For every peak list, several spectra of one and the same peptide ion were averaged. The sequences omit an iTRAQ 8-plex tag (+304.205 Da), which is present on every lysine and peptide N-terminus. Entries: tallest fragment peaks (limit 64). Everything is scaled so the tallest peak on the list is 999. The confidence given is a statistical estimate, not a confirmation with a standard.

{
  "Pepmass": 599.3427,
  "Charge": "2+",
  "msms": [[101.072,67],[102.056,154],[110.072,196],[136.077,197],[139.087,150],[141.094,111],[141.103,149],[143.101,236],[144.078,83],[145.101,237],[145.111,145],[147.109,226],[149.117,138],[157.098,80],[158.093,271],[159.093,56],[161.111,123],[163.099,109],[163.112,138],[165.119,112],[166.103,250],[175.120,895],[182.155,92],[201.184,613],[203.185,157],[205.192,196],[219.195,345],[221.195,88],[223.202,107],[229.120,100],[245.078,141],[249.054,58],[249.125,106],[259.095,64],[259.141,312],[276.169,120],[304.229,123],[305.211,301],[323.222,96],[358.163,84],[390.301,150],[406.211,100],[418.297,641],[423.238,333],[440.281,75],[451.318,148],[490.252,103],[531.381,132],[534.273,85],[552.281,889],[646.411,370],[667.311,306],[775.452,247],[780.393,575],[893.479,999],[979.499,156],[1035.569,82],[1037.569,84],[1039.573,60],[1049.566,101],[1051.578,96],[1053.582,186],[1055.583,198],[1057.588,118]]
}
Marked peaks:
102.056 Imm-E
158.093 y_1-NH3+
159.093 y_1-NH3+ isotope
175.120 y_1+
229.120 int. LD
245.078 int. DE
249.125 int. FT
259.141 y_2-NH3+
276.169 y_2+
305.211 whole tag
358.163 int. LDE
390.301 a_1+
406.211 y_3-NH3+
418.297 b_1+
423.238 y_3+
531.381 b_2+
534.273 y_4-H2O+
552.281 y_4+
646.411 b_3+
667.311 y_5+
775.452 b_4+
780.393 y_6+
Top hit: ILDEFTR
Posterior probability: 99%
Also possible: n/a
Mods: only the fixed ones
Formula: C47[13C]7H88N13[15N]O16
Calculated mass: 1196.6708 Da
Share of listed intensity explained: 47%
Cleavages seen: 6 of 6
Order not fixed by the main ion series: none

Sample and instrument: The sample analysed here came from Escherichia coli. The fragmentation method was HCD.